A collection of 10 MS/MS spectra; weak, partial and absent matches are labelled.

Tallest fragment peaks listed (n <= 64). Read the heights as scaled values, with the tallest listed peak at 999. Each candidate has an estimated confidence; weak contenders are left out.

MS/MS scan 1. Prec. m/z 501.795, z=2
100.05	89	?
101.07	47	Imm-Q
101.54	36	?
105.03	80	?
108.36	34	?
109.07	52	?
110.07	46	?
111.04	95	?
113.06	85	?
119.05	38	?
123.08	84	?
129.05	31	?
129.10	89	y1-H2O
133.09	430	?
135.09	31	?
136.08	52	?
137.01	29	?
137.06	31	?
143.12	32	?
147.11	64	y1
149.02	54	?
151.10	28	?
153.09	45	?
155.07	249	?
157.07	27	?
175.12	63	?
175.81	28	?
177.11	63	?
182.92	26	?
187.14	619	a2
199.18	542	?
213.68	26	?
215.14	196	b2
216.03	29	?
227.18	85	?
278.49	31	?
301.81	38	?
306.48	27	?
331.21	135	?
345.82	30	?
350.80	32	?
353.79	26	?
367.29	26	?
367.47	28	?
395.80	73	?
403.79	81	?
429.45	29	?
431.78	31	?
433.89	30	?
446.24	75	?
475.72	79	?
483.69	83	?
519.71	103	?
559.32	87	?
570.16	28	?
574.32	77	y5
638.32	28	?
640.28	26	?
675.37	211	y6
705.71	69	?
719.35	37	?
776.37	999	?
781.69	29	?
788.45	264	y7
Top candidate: TLLTLDQAK
Chance of being right: 65%

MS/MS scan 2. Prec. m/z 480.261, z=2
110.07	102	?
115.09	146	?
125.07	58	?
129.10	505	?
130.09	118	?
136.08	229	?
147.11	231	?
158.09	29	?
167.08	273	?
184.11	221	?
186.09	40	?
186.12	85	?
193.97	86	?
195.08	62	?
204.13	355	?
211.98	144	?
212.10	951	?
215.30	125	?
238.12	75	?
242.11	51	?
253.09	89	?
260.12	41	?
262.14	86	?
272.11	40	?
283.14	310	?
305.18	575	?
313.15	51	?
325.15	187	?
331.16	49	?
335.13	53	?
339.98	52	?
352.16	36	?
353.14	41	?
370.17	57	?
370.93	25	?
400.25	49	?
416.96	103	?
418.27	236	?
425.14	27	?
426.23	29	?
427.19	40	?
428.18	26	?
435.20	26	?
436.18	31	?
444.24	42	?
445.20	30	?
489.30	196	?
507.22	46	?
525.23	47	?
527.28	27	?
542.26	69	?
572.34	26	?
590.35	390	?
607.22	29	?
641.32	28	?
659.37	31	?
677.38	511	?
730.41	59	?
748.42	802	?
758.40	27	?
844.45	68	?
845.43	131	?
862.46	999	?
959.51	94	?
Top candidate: no reliable match

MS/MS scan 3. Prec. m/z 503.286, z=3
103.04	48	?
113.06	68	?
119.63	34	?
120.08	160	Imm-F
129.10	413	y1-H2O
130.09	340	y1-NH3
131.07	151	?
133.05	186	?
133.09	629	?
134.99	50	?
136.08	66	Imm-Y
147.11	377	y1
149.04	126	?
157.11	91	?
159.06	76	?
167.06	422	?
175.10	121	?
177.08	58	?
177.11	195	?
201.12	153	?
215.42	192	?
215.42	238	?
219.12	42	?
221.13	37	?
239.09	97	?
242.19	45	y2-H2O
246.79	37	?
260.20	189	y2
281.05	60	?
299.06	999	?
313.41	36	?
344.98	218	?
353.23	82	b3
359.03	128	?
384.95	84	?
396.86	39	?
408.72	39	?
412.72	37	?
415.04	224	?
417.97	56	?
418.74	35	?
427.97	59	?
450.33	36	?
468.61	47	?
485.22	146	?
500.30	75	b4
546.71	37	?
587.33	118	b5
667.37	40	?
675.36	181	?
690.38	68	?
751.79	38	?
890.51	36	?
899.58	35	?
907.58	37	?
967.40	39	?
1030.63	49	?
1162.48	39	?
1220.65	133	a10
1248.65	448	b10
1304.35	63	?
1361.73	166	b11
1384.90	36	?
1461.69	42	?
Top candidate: RPVFSVYRNELK
Chance of being right: 65%

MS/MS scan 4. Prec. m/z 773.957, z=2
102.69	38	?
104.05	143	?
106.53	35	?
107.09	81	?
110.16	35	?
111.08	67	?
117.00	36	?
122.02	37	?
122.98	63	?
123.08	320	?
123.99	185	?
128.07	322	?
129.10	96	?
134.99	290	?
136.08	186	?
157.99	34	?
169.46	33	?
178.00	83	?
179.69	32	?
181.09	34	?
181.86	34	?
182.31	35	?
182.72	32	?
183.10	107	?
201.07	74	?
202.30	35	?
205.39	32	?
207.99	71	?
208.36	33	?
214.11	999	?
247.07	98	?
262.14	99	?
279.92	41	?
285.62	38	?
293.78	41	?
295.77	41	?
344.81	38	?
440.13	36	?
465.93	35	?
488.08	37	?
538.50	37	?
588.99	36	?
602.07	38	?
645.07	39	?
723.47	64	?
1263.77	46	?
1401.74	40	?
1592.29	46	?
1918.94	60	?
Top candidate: unassigned

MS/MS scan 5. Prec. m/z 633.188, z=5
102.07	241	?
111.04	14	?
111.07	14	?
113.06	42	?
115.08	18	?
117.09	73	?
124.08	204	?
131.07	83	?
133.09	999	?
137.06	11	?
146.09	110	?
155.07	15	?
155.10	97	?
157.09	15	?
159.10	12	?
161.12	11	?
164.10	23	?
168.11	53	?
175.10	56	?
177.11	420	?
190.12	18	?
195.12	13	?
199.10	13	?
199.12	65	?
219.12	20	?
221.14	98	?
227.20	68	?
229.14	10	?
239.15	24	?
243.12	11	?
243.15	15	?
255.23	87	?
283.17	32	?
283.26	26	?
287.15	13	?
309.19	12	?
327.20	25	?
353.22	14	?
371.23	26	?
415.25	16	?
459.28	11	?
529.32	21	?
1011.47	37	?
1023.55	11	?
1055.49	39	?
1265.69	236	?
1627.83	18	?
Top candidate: unidentified

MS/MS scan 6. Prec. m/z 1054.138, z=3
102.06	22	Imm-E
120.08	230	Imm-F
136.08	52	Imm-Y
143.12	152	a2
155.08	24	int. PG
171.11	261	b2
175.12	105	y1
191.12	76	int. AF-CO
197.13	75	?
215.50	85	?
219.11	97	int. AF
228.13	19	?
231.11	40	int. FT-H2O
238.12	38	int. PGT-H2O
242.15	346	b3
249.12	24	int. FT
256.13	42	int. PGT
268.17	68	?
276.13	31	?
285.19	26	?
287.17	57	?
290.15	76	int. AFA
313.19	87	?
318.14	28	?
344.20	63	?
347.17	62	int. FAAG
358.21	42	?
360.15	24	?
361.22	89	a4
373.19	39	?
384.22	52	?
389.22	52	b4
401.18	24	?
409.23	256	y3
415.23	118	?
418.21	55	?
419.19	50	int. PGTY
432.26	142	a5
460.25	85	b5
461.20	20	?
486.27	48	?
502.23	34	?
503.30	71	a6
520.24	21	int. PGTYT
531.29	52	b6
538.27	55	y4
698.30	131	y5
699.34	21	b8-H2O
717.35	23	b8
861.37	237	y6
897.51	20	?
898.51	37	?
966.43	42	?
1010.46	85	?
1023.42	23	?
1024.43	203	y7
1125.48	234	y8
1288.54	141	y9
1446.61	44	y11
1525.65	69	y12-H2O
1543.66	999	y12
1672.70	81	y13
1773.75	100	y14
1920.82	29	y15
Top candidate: GLAFAAGESFTSTFTEPGTYTYYC[+57.0215]EPHR
Chance of being right: 99%
Modifications: carbamidomethylation on C24; Calculated monoisotopic mass: 3159.3920 Da; Intensity explained: 80%; Backbone bonds with an ion: 19 of 27; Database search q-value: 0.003; Order not shown by the fragments: G1-L2, G7-E8, S9-T13, G18-T19, P26-H27

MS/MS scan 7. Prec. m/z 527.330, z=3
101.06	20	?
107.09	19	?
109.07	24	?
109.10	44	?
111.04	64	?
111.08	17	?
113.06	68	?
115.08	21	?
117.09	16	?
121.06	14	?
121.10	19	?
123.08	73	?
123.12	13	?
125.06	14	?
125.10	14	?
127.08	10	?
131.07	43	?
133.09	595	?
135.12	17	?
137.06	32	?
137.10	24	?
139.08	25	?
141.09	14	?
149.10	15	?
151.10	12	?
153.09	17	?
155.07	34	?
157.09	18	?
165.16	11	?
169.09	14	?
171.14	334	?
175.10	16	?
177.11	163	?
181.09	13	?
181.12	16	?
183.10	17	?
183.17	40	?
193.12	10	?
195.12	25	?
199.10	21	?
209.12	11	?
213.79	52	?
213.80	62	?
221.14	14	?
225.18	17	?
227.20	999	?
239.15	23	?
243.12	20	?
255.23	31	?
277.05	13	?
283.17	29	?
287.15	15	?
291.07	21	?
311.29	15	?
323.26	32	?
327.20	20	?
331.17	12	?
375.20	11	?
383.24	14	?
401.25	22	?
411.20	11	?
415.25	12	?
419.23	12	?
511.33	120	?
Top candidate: no peptide assigned

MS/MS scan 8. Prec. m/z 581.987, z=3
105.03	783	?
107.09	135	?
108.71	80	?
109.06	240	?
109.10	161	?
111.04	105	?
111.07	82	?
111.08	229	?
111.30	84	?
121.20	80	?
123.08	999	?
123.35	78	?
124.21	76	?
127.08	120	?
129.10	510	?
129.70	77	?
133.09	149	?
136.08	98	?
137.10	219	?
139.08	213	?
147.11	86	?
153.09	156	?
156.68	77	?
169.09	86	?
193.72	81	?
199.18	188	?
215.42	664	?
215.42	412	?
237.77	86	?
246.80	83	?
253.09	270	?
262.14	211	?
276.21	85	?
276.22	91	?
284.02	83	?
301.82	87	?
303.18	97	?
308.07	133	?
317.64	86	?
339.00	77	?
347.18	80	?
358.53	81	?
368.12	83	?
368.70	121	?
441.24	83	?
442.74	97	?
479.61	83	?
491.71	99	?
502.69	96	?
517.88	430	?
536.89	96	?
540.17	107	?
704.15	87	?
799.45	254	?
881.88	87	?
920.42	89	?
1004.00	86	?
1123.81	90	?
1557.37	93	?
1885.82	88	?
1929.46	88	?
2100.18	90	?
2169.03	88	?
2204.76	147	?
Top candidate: no reliable match

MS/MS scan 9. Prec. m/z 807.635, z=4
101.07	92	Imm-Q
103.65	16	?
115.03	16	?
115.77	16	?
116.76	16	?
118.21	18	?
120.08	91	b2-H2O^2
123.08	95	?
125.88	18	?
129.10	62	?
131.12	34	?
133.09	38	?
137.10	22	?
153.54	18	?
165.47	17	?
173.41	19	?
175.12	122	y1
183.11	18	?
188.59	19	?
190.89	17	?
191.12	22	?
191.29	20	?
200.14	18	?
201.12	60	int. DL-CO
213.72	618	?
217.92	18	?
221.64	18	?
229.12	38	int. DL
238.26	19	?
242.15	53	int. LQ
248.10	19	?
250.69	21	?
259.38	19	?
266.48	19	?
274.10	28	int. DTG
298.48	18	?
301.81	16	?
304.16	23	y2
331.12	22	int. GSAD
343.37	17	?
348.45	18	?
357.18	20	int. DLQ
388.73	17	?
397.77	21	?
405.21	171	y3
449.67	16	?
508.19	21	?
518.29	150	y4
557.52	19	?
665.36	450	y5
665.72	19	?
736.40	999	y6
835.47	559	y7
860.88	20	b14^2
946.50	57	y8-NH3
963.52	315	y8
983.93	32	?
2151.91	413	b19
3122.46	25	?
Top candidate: KQELM[+15.9949]TEYQAHETDTGSADLQVAFLTER
Chance of being right: 90%
Modifications: oxidation on M5; Calculated monoisotopic mass: 3226.5088 Da; Intensity explained: 71%; Backbone bonds with an ion: 10 of 27; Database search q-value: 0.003; Order not shown by the fragments: K1-D14, T15-D19

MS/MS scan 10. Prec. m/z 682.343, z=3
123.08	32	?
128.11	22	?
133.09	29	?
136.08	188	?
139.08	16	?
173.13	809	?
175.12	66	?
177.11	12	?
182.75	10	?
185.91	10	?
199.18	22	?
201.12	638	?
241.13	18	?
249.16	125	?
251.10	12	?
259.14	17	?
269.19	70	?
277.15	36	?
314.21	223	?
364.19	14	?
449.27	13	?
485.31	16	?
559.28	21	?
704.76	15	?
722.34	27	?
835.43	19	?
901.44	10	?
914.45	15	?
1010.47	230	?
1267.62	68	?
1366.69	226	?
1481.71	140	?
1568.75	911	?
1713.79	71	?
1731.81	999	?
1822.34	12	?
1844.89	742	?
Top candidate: no reliable match

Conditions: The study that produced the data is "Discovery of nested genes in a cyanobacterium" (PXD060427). Organism: Synechocystis sp. PCC 6803. The study combined ribosome profiling and deep proteomics to identify nested genes in the cyanobacterium Synechocystis sp. PCC 6803. FLAG-tagged proteins, including nested-gene products and their host-gene products, with sfGFP-FLAG as control, were expressed from a rhamnose-inducible plasmid and subjected to anti-FLAG co-immunoprecipitation in triplicate. High-density culture, rhamnose induction 24 h, bead lysis, DDM solubilisation, anti-FLAG M2 co-IP, FLAG peptide elution; Lys-C/trypsin digestion, StageTip cleanup; EASY-nLC 1200 C18 36 min gradient, Q Exactive HF DDA top7 HCD. The peptides result from digestion with trypsin. Instrument = Q Exactive HF. Where isotope peaks gave a fragment's charge, it was converted to its singly charged m/z.